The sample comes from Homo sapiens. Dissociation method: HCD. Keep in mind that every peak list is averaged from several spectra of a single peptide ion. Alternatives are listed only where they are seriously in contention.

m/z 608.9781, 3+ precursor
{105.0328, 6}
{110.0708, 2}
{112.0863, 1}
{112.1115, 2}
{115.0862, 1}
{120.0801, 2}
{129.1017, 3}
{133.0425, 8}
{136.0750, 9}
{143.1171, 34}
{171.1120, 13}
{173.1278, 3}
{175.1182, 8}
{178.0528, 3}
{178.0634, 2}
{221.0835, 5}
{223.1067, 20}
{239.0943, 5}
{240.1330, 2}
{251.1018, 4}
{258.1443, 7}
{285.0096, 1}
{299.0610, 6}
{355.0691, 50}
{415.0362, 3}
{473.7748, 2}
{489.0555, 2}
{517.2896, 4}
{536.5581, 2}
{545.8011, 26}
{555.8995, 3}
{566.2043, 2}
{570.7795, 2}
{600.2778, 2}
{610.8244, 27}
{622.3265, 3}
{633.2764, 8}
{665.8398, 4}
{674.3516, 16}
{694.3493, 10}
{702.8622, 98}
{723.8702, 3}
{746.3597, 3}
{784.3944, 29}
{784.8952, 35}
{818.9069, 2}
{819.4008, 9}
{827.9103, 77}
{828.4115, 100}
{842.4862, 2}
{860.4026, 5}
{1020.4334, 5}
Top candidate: GISYGQEGSSGAVSTRIR - 90%
Theoretical neutral mass: 1823.9126 Da | Cleavages seen: 8 of 17
Explained peaks: 175.1182 -> y1+ +R; 473.7748 -> y9++; 517.2896 -> y10++ +S; 545.8011 -> y11++ +G; 674.3516 -> y13++ +QE; 702.8622 -> y14++ +G; 784.3944 -> y15++ +Y; 827.9103 -> y16++ +S; 171.1120 -> b2+ +GI; 258.1443 -> b3+ +S; 842.4862 -> y8-NH3+; 665.8398 -> y13-NH3++; 694.3493 -> y14-NH3++; 818.9069 -> y16-H2O++; 819.4008 -> y16-NH3++; 240.1330 -> b3-H2O+; 143.1171 -> a2+; 223.1067 -> internal SY-CO; 251.1018 -> internal SY; 112.0863 -> R-NH3 immonium; 136.0750 -> Y immonium; 784.8952 -> y15++ iso1; 828.4115 -> y16++ iso1